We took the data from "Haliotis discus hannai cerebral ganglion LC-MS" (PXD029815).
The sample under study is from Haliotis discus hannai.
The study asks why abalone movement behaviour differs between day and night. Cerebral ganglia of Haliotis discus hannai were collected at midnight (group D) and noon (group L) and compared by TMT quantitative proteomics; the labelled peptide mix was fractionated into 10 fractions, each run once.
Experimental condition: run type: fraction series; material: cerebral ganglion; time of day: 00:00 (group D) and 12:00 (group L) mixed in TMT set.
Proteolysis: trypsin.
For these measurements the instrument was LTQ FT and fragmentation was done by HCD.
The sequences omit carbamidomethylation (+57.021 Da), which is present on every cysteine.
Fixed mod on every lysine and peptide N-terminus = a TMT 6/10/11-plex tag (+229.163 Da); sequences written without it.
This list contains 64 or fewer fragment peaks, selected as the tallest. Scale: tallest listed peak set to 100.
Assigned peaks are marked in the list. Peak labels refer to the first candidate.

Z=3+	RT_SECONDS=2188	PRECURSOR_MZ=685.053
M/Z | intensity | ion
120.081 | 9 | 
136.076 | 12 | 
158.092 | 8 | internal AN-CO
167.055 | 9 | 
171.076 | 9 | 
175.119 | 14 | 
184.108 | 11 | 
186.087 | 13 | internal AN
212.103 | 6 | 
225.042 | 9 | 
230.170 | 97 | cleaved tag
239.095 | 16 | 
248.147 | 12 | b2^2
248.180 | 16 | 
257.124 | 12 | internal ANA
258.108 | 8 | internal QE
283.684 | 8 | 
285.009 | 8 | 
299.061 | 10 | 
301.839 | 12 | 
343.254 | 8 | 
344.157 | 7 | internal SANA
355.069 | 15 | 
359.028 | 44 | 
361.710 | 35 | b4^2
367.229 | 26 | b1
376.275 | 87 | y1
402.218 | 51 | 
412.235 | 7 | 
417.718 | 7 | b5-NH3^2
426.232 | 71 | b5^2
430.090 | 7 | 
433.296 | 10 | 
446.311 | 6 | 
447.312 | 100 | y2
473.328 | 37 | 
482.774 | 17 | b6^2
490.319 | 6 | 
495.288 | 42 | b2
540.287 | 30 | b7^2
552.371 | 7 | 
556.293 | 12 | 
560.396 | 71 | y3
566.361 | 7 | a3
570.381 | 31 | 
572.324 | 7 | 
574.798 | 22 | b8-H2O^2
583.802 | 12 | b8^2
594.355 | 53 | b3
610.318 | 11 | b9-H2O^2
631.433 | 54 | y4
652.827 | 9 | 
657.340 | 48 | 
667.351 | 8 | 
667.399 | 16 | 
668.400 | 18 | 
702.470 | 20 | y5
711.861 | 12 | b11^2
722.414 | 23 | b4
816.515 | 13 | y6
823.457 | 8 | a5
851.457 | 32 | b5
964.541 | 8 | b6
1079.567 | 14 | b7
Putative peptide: HQVQELDSANAALAK
Estimated probability: 99%
Alternative assignments: none found
Elemental formula: C83[13C]8H151N23[15N]2O28 | Calculated monoisotopic mass: 2052.1369 Da | Intensity explained: 65% | Bond coverage: 14 of 14 | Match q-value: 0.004 | Observed mass: 2052.137 Da | Order not shown by the fragments: none